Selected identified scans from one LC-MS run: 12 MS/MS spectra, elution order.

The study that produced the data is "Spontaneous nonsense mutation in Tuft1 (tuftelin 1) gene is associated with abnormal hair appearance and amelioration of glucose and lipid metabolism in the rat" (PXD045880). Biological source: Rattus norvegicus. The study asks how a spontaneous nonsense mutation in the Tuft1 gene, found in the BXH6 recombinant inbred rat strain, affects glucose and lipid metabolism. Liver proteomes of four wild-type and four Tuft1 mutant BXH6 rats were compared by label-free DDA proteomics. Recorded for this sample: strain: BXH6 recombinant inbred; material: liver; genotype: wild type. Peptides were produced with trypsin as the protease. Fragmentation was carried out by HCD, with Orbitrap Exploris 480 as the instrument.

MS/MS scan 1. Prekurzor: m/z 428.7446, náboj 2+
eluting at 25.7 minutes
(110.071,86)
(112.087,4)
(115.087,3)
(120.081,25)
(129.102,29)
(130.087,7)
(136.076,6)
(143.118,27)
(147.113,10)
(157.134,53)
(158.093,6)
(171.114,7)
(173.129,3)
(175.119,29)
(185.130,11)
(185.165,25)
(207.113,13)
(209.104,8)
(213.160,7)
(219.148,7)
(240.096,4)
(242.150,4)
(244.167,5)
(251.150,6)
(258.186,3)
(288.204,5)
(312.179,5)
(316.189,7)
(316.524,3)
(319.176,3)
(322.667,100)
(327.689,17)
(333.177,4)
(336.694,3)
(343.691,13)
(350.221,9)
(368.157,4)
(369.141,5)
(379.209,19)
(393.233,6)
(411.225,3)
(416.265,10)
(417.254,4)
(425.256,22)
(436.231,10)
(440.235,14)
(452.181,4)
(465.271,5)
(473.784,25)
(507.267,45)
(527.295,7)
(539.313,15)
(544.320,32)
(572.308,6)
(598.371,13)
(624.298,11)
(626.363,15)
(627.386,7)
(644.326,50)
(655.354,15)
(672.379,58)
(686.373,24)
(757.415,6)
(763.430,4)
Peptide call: VLHANFR (prob. 95%)
Modified residues: none; Precursor mass error: +3.6 ppm; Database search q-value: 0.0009; Species: Rattus norvegicus; Measured neutral mass: 855.475 Da
Fragment matches:
- 322.667: y(5)++
- 110.071: H immonium
- 644.326: y(5)
- 507.267: y(4)
- 175.119: y(1)
- 120.081: F immonium
- 185.165: a(2)
- 379.209: y(6)++
- 436.231: y(3)
- 350.221: b(3)
- 209.104: internal HA
- 213.160: b(2)
- 251.150: internal LH
- 757.415: y(6)
- 158.093: y(1)-NH3
- 333.177: b(6)-NH3++
- 112.087: R-NH3 immonium

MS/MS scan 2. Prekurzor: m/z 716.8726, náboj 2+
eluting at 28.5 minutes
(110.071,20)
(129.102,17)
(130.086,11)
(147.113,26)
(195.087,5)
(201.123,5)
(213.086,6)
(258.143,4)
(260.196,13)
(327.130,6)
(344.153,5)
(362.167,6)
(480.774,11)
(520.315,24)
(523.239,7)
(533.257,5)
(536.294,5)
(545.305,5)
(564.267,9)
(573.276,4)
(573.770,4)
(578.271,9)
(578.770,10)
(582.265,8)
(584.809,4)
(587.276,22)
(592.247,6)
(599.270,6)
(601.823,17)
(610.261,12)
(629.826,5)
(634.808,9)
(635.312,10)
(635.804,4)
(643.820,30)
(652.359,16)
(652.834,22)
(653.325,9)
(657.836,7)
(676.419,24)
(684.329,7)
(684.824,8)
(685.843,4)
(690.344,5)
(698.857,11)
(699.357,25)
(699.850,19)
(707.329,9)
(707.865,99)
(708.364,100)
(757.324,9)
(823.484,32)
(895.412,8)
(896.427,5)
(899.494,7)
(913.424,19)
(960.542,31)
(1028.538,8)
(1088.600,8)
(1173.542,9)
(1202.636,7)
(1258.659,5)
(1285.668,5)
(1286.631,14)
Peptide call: ETNQHFRPYLK (prob. 99%)
Modified residues: none; Precursor mass error: +3.3 ppm; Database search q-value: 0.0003; Species: Rattus norvegicus; Measured neutral mass: 1431.731 Da
Fragment matches:
- 708.364: p-NH3++
- 707.865: p-H2O++
- 823.484: y(6)
- 960.542: y(7)
- 643.820: b(10)++
- 147.113: y(1)
- 520.315: y(4)
- 676.419: y(5)
- 587.276: b(9)++
- 110.071: H immonium
- 913.424: b(7)
- 601.823: y(9)++
- 129.102: y(1)-H2O
- 652.359: y(10)++
- 1286.631: b(10)
- 260.196: y(2)
- 610.261: b(5)
- 130.086: y(1)-NH3
- 480.774: y(7)++
- 578.770: b(9)-NH3++
- 635.312: b(10)-NH3++
- 634.808: b(10)-H2O++
- 1173.542: b(9)
- 578.271: b(9)-H2O++
- 757.324: b(6)
- 1088.600: y(8)
- 582.265: a(5)
- 895.412: b(7)-H2O
- 1202.636: y(9)
- 592.247: b(5)-H2O
- 327.130: b(3)-H2O
- 213.086: b(2)-H2O
- 536.294: y(8)-NH3++
- 1285.668: y(10)-H2O

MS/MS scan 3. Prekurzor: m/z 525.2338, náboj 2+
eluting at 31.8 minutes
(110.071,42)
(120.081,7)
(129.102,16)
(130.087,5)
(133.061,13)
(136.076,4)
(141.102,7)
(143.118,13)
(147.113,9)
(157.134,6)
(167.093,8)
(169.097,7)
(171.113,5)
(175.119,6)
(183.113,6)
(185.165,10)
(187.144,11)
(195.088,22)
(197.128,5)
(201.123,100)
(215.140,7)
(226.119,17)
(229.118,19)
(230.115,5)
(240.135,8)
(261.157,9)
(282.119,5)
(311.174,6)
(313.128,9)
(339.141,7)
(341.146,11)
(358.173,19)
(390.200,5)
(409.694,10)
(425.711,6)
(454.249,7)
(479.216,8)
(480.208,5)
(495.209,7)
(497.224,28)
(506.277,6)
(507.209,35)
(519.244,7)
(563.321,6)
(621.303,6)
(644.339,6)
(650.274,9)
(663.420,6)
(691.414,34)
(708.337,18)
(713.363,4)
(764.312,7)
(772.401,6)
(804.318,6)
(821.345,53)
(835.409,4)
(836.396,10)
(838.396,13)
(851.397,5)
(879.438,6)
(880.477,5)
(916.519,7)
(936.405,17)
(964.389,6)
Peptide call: DLGNMEENK (prob. 99%)
Modified residues: none; Precursor mass error: +3.4 ppm; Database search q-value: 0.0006; Species: Rattus norvegicus; Measured neutral mass: 1048.453 Da
Fragment matches:
- 201.123: a(2)
- 821.345: y(7)
- 229.118: b(2)
- 129.102: y(1)-H2O
- 650.274: y(5)
- 147.113: y(1)
- 261.157: y(2)
- 519.244: y(4)
- 764.312: y(6)
- 804.318: y(7)-NH3
- 390.200: y(3)
- 130.087: y(1)-NH3

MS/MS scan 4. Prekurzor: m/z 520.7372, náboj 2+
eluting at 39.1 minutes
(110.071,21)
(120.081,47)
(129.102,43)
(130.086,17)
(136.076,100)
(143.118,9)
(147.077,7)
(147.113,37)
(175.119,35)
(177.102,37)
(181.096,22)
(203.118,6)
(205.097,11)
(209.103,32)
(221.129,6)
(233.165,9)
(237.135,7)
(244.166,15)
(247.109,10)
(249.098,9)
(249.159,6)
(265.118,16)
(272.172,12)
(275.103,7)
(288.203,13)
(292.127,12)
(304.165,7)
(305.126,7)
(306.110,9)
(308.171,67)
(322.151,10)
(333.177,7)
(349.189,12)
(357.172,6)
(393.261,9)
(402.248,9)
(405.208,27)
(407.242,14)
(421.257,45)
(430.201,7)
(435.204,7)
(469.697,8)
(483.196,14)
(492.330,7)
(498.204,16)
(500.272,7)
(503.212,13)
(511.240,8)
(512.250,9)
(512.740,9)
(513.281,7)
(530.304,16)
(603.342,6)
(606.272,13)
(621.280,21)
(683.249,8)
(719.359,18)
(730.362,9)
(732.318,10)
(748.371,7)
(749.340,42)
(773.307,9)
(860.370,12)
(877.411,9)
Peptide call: YQQWMER (prob. 99%)
Modified residues: none; Precursor mass error: +5.1 ppm; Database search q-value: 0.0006; Species: Rattus norvegicus; Measured neutral mass: 1039.460 Da
Fragment matches:
- 136.076: Y immonium
- 749.340: y(5)
- 175.119: y(1)
- 621.280: y(4)
- 606.272: b(4)
- 860.370: y(6)-NH3
- 292.127: b(2)
- 732.318: y(5)-NH3
- 877.411: y(6)
- 435.204: y(3)
- 275.103: b(2)-NH3
- 430.201: y(6)-H2O++
- 304.165: y(2)

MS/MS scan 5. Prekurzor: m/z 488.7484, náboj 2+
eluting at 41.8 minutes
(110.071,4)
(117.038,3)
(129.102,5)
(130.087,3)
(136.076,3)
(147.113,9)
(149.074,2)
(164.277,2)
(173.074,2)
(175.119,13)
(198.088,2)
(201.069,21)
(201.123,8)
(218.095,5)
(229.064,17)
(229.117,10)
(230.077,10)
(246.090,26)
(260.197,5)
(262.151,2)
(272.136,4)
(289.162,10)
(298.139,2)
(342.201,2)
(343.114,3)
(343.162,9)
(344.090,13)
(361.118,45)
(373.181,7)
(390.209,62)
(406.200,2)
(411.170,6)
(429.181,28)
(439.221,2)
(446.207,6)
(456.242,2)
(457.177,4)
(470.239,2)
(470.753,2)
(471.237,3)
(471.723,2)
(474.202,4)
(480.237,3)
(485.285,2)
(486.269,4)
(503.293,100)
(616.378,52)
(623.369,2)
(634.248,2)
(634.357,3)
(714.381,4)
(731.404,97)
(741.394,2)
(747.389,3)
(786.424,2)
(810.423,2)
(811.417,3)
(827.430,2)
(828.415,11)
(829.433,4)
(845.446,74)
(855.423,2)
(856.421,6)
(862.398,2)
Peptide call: MNDLLTNR (prob. 99%)
Modified residues: none; Precursor mass error: +1.5 ppm; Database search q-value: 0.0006; Measured neutral mass: 975.482 Da
Fragment matches:
- 503.293: y(4)
- 731.404: y(6)
- 845.446: y(7)
- 390.209: y(3)
- 616.378: y(5)
- 361.118: b(3)
- 246.090: b(2)
- 229.064: b(2)-NH3
- 175.119: y(1)
- 344.090: b(3)-NH3
- 828.415: y(7)-NH3
- 229.117: internal DL
- 230.077: internal ND
- 289.162: y(2)
- 343.162: internal NDL
- 201.123: internal DL-CO
- 373.181: y(3)-NH3
- 446.207: a(4)
- 218.095: a(2)
- 486.269: y(4)-NH3
- 457.177: b(4)-NH3
- 272.136: y(2)-NH3
- 714.381: y(6)-NH3
- 474.202: b(4)
- 480.237: p-NH3++
- 827.430: y(7)-H2O
- 342.201: internal DLL
- 485.285: y(4)-H2O
- 456.242: internal NDLL

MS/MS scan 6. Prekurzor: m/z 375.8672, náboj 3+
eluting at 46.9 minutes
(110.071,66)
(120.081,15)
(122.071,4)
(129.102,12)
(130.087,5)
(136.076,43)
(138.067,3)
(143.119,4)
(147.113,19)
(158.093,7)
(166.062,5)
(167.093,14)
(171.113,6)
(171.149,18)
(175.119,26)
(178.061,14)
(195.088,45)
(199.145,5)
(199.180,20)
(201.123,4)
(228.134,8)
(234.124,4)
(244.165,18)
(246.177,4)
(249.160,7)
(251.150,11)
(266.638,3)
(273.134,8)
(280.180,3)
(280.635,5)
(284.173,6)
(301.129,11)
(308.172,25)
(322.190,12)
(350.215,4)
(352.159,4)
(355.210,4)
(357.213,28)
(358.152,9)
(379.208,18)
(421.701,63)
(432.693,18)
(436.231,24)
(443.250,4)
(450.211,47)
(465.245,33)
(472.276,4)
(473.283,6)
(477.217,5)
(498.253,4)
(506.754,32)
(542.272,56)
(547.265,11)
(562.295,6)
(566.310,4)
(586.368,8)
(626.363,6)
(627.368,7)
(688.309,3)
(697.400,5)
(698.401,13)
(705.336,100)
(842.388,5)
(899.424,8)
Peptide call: ILGHYYGFR (prob. 99%)
Modified residues: none; Precursor mass error: +2.7 ppm; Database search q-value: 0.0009; Species: Rattus norvegicus; Measured neutral mass: 1124.580 Da
Fragment matches:
- 705.336: y(5)
- 110.071: H immonium
- 421.701: y(6)++
- 542.272: y(4)
- 450.211: y(7)++
- 195.088: internal GH
- 136.076: Y immonium
- 506.754: y(8)++
- 175.119: y(1)
- 308.172: internal LGH
- 199.180: a(2)
- 379.208: y(3)
- 120.081: F immonium
- 167.093: internal GH-CO
- 322.190: y(2)
- 301.129: internal HY
- 358.152: internal GHY
- 273.134: internal HY-CO
- 899.424: y(7)
- 158.093: y(1)-NH3
- 171.113: internal LG
- 842.388: y(6)
- 143.119: internal LG-CO
- 566.310: b(5)-H2O
- 688.309: y(5)-NH3

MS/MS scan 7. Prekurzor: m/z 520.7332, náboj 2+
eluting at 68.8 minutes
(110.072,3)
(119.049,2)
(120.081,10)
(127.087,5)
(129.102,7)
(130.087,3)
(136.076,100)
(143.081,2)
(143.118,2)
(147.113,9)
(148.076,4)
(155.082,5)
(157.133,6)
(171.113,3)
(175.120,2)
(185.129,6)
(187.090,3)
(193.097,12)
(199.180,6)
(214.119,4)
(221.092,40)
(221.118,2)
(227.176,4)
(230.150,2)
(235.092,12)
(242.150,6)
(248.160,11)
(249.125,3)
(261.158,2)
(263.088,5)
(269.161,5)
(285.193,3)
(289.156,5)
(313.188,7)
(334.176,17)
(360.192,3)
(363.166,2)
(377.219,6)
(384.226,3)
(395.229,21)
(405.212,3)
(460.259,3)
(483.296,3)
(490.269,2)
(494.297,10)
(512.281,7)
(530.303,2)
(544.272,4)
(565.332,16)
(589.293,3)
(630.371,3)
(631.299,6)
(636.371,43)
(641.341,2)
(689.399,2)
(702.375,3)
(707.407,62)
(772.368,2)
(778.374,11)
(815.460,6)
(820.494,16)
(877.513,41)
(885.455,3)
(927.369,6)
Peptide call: LC(+45.99)FSTSSHL (prob. 90%)
Modified residues: methylthio (MMTS) blocking on C2; Precursor mass error: +5.0 ppm; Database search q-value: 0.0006; Measured neutral mass: 1039.452 Da
Fragment matches:
- 235.092: a(2)
- 778.374: y(7)
- 120.081: F immonium
- 631.299: y(6)
- 927.369: y(8)
- 263.088: b(2)
- 269.161: y(2)
- 544.272: y(5)
- 110.072: H immonium

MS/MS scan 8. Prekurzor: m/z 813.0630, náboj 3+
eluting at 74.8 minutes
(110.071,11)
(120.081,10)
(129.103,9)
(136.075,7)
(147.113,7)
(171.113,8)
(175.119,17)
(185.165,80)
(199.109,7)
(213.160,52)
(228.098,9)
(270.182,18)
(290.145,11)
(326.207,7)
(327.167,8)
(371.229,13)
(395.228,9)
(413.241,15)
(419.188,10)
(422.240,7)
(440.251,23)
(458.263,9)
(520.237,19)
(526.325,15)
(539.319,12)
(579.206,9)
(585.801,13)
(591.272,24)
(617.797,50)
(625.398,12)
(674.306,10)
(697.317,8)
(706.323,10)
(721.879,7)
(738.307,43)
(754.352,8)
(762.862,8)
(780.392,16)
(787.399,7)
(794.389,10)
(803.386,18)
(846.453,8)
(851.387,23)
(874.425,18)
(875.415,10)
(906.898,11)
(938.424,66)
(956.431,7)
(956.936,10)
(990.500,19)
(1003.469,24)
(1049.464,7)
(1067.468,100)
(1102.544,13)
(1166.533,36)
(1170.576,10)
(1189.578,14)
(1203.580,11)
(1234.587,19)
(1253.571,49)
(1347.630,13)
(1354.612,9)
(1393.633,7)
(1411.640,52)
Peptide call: TPTLIVYGDQDPM(+15.99)GSSSFQHLK (prob. 90%)
Modified residues: oxidation on M13; Precursor mass error: +1.7 ppm; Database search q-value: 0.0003; Measured neutral mass: 2436.167 Da
Fragment matches:
- 617.797: y(11)++
- 990.500: y(9)
- 1234.587: y(11)
- 413.241: b(4)
- 526.325: b(5)
- 585.801: y(11)-CH4SO++
- 625.398: b(6)
- 110.071: H immonium
- 1203.580: b(11)
- 906.898: y(16)++
- 120.081: F immonium
- 956.936: y(17)++ iso1
- 129.103: y(1)-H2O
- 395.228: b(4)-H2O
- 171.113: a(2)
- 846.453: y(7)
- 199.109: b(2)
- 136.075: Y immonium
- 956.431: y(17)++
- 147.113: y(1)

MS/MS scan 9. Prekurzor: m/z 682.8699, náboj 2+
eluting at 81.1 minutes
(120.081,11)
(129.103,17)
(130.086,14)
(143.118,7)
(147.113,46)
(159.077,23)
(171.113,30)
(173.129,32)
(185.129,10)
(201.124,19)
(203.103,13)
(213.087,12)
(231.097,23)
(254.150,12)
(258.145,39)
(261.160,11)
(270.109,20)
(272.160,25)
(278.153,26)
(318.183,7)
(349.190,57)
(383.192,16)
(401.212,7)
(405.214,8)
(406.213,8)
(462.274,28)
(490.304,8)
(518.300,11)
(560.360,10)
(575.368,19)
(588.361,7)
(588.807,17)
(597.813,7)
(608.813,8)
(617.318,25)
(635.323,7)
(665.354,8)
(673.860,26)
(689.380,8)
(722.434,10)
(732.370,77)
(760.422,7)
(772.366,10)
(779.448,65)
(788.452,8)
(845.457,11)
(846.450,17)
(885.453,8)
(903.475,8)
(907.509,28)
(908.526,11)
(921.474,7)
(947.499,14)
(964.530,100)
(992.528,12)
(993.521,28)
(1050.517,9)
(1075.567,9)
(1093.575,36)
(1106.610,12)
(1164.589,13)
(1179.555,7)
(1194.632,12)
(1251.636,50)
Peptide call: IGTEGQGFLIAMK (prob. 99%)
Modified residues: none; Precursor mass error: +6.1 ppm; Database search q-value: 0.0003; Measured neutral mass: 1363.725 Da
Fragment matches:
- 964.530: y(9)
- 779.448: y(7)
- 349.190: y(3)
- 1251.636: y(12)
- 147.113: y(1)
- 1093.575: y(10)
- 171.113: b(2)
- 462.274: y(4)
- 907.509: y(8)
- 278.153: y(2)
- 673.860: p-H2O++
- 617.318: y(12)-H2O++
- 272.160: b(3)
- 159.077: internal GT
- 231.097: internal TE
- 129.103: y(1)-H2O
- 588.807: y(11)-H2O++
- 383.192: b(4)-H2O
- 947.499: y(9)-NH3
- 130.086: y(1)-NH3
- 203.103: internal TE-CO
- 1194.632: y(11)
- 254.150: b(3)-H2O
- 213.087: internal TE-H2O
- 261.160: internal FL
- 120.081: F immonium
- 722.434: y(6)
- 772.366: b(8)-H2O
- 185.129: internal IA
- 1075.567: y(10)-H2O
- 885.453: b(9)-H2O
- 597.813: y(11)++
- 143.118: a(2)
- 318.183: internal GFL

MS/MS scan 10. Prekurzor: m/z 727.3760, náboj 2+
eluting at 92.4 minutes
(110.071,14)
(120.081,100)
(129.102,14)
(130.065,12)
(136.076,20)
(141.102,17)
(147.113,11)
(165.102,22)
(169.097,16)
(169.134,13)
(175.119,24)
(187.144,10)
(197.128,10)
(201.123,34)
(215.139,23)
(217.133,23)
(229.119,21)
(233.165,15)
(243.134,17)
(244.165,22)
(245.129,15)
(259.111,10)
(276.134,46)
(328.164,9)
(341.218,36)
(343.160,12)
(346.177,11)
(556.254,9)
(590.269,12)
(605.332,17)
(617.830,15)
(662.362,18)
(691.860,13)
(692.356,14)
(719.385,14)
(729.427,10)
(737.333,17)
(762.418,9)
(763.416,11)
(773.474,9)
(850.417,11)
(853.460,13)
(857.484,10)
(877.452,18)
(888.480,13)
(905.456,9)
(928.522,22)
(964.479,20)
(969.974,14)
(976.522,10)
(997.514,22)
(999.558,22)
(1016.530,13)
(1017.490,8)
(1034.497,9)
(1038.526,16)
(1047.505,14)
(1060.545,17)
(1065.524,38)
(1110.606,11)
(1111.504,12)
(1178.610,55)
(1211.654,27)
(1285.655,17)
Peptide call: FQLTSDEMTLLR (prob. 99%)
Modified residues: none; Precursor mass error: +6.3 ppm; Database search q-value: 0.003; Species: Rattus norvegicus; Measured neutral mass: 1452.737 Da
Fragment matches:
- 120.081: F immonium
- 1178.610: y(10)
- 276.134: b(2)
- 1065.524: y(9)
- 175.119: y(1)
- 964.479: y(8)
- 877.452: y(7)
- 1047.505: y(9)-H2O
- 346.177: internal MTL
- 259.111: b(2)-NH3
- 762.418: y(6)
Likely also present: VDQLAAQLADLAAR (2+, m/z 727.90): b(3) 343.160, y(7) 729.427, y(8) 857.484, y(9) 928.522, y(10) 999.558

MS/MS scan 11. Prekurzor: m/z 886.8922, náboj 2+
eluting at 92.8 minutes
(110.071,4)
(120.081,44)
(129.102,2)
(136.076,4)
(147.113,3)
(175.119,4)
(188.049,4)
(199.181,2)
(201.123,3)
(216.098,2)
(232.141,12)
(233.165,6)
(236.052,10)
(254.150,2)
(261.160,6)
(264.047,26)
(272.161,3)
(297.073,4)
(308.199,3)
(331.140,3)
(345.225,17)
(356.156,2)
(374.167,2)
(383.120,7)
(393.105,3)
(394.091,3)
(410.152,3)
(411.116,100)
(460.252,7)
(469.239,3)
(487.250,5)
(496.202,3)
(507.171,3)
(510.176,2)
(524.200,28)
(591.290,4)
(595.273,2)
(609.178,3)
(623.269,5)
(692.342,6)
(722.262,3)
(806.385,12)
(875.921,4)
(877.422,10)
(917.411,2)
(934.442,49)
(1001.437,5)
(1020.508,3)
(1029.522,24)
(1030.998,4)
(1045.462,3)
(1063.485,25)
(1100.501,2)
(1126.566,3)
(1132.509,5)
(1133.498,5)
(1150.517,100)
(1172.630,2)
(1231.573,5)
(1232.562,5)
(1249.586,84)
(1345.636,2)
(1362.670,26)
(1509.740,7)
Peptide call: NC(+45.99)FIVSEGANTMDIGR (prob. 99%)
Modified residues: methylthio (MMTS) blocking on C2; Precursor mass error: +0.4 ppm; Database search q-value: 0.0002; Species: Rattus norvegicus; Measured neutral mass: 1771.770 Da
Fragment matches:
- 411.116: b(3)
- 1150.517: y(11)
- 1249.586: y(12)
- 934.442: y(9)
- 120.081: F immonium
- 524.200: b(4)
- 264.047: b(2)
- 1362.670: y(13)
- 1063.485: y(10)
- 345.225: y(3)
- 232.141: y(2)
- 806.385: y(7)
- 236.052: a(2)
- 877.422: y(8)
- 383.120: a(3)
- 1509.740: y(14)
- 460.252: y(4)
- 692.342: y(6)
- 261.160: internal FI
- 233.165: internal FI-CO
- 1232.562: y(12)-NH3
- 1231.573: y(12)-H2O
- 1132.509: y(11)-H2O
- 1133.498: y(11)-NH3
- 623.269: b(5)
- 591.290: y(5)
- 297.073: internal C(+45.99)F
- 175.119: y(1)
- 496.202: a(4)
- 507.171: b(4)-NH3
- 394.091: b(3)-NH3
- 393.105: b(3)-H2O
- 595.273: a(5)
- 216.098: internal NT
- 917.411: y(9)-NH3
- 1345.636: y(13)-NH3

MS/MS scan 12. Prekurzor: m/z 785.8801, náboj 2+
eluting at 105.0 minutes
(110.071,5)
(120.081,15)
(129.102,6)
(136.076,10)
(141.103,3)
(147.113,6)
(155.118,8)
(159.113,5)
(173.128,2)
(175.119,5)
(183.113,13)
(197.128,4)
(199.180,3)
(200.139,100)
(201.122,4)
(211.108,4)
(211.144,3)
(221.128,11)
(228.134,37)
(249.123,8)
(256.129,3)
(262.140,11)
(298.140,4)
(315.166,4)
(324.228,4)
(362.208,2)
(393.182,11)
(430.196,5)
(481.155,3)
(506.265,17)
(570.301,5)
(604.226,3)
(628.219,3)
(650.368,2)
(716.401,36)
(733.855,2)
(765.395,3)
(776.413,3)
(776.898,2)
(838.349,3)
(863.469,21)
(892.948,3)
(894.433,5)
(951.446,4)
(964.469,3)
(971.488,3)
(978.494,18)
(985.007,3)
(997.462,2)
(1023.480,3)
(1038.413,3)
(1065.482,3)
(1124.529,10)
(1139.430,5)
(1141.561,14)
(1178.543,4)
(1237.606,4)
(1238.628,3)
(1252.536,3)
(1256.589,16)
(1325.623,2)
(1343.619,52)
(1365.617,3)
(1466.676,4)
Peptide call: NLSDYDFPILMDK (prob. 99%)
Modified residues: none; Precursor mass error: +4.5 ppm; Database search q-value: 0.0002; Species: Rattus norvegicus; Measured neutral mass: 1569.746 Da
Fragment matches:
- 200.139: a(2)
- 1343.619: y(11)
- 228.134: b(2)
- 716.401: y(6)
- 863.469: y(7)
- 978.494: y(8)
- 506.265: y(4)
- 1256.589: y(10)
- 120.081: F immonium
- 1141.561: y(9)
- 183.113: internal LS-H2O
- 393.182: y(3)
- 262.140: y(2)
- 1124.529: y(9)-NH3
- 136.076: Y immonium
- 147.113: y(1)
- 129.102: y(1)-H2O
- 430.196: b(4)
- 315.166: b(3)
- 211.108: b(2)-NH3
- 201.122: internal LS
- 324.228: internal PIL
- 298.140: b(3)-NH3
- 481.155: internal SDYD
- 1065.482: b(9)
- 211.144: internal PI
- 173.128: internal LS-CO